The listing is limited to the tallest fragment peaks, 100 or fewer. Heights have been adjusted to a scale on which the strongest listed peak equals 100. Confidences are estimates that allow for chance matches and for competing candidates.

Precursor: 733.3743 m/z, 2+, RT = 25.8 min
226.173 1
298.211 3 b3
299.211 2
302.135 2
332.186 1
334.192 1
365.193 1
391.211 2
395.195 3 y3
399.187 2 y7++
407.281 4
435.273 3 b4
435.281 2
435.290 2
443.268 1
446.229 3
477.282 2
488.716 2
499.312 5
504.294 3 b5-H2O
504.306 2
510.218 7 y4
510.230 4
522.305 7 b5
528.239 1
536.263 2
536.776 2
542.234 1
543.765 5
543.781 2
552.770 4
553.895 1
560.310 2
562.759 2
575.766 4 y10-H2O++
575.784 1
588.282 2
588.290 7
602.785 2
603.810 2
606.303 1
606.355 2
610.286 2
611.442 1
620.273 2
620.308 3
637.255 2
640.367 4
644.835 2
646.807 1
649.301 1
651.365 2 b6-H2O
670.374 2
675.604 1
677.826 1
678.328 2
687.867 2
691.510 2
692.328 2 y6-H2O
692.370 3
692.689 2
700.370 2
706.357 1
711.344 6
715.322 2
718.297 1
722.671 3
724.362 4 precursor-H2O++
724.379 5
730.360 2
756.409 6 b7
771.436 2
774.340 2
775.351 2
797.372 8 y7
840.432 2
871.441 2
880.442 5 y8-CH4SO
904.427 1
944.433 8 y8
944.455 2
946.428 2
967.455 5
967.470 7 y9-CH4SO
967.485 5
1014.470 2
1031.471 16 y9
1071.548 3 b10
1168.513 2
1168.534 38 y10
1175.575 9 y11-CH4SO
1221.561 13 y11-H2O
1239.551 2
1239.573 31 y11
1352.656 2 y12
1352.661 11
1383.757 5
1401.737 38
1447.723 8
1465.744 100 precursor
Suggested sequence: IIAHSFSTVDM[Oxidation]TK, firm
Molecular formula: C64H104N16O21S | Calculated monoisotopic mass: 1464.7283 Da | Explained intensity: 56% | Backbone bonds with an ion: 9 of 12 | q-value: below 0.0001 | Order not fixed by the main ion series: T8-V9, M11-K13

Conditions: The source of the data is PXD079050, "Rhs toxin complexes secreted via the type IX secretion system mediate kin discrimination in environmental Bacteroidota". This one is from Chryseobacterium nematophagum. Sample conditions: material: culture supernatant (secreted proteins); time: overnight culture; extract: TCA precipitation. Digestion protease: trypsin. Spectra from timsTOF HT.